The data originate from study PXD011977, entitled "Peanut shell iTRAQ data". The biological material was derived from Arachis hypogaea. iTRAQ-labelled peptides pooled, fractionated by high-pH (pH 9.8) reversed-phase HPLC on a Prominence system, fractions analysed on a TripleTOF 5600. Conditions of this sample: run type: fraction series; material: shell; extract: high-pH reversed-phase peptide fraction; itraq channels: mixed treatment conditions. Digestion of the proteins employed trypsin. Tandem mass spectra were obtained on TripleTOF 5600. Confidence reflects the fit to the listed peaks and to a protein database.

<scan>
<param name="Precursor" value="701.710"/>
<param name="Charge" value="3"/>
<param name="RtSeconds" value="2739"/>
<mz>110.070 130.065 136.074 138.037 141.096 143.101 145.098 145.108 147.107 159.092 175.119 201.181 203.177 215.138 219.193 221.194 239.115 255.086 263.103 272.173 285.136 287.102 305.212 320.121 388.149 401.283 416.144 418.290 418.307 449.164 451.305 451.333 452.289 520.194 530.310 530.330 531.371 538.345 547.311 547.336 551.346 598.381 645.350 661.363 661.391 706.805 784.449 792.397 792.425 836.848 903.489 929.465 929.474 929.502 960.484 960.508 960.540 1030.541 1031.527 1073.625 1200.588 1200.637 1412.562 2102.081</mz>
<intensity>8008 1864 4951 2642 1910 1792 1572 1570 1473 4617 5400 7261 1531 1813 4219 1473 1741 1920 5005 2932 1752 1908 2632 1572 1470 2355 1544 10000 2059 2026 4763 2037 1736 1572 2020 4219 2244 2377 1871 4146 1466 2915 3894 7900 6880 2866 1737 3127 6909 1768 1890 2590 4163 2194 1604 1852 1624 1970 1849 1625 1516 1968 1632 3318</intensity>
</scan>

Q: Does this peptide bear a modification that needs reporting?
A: Yes (an iTRAQ 8-plex tag on the N-terminus).

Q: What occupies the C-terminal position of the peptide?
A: R, that is, arginine.

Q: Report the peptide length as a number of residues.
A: 15 residues in total.

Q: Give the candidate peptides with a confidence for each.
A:
  (+304.21)-IENIEGLTHFDEILR [99%]

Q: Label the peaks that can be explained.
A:
  110.070 Imm-H
  175.119 y1
  305.212 cleaved tag
  401.283 y3
  418.290 b1
  530.330 y4
  547.336 b2
  645.350 y5
  661.391 b3
  792.425 y6
  929.474 y7
  960.540 b6
  1030.541 y8
  1073.625 b7
  1200.637 y10

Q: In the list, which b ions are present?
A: b1, b2, b3, b6 and b7.

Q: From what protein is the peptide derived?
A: Pyruvate kinase (Ahy_B02g059973, A0A445AHK9), residues 257 to 271; it is shared, with other genes numbering 1.